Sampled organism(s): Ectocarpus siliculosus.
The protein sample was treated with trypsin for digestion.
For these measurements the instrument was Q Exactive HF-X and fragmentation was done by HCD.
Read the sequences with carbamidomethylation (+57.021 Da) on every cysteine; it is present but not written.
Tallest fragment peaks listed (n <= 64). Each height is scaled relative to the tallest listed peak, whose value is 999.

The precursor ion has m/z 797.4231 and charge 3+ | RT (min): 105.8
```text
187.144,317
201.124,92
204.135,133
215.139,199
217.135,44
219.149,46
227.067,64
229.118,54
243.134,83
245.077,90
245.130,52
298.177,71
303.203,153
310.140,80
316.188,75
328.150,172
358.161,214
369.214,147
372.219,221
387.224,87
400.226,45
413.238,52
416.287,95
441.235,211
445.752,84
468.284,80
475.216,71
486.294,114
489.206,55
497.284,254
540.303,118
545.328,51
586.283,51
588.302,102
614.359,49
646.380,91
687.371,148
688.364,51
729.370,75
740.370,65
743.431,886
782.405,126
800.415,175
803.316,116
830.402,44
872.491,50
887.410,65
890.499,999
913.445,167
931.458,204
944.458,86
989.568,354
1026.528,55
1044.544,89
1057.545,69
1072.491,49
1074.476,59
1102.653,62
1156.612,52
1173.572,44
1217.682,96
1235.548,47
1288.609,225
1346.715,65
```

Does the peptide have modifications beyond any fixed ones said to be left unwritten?
No, nothing to report.

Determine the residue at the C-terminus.
Lysine (K)

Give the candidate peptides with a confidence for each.
TLTAVQDAMLEDLVFPTEIVGK
Assignment confidence: 99%

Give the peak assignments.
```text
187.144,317 a2
201.124,92 int(DL-CO)
204.135,133 y2
215.139,199 b2
217.135,44 int(ML-CO)
219.149,46 none
227.067,64 int(ED-H2O)
229.118,54 int(DL)
243.134,83 int(LE)
245.077,90 int(ED)
245.130,52 int(ML)
298.177,71 b3-H2O
303.203,153 y3
310.140,80 int(PTE-H2O)
316.188,75 b3
328.150,172 int(PTE)
358.161,214 int(LED)
369.214,147 b4-H2O
372.219,221 y7^2
387.224,87 b4
400.226,45 none
413.238,52 none
416.287,95 y4
441.235,211 int(PTEI)
445.752,84 y8^2
468.284,80 b5-H2O
475.216,71 int(FPTE)
486.294,114 b5
489.206,55 int(MLED)
497.284,254 none
540.303,118 int(PTEIV)
545.328,51 y5
586.283,51 none
588.302,102 none
614.359,49 none
646.380,91 y6
687.371,148 none
688.364,51 none
729.370,75 none
740.370,65 none
743.431,886 y7
782.405,126 b8-H2O
800.415,175 b8
803.316,116 none
830.402,44 none
872.491,50 y8-H2O
887.410,65 none
890.499,999 y8
913.445,167 b9-H2O
931.458,204 b9
944.458,86 none
989.568,354 y9
1026.528,55 b10-H2O
1044.544,89 b10
1057.545,69 none
1072.491,49 none
1074.476,59 none
1102.653,62 y10
1156.612,52 none
1173.572,44 none
1217.682,96 y11
1235.548,47 none
1288.609,225 b12
1346.715,65 y12
```

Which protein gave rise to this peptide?
40S ribosomal protein S7 (Esi_0055_0017, D7G463), residues 639 to 660.

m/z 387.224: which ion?
The signal at m/z 387.224 corresponds to b4, namely the first 4 residues (TLTA), charge 1+.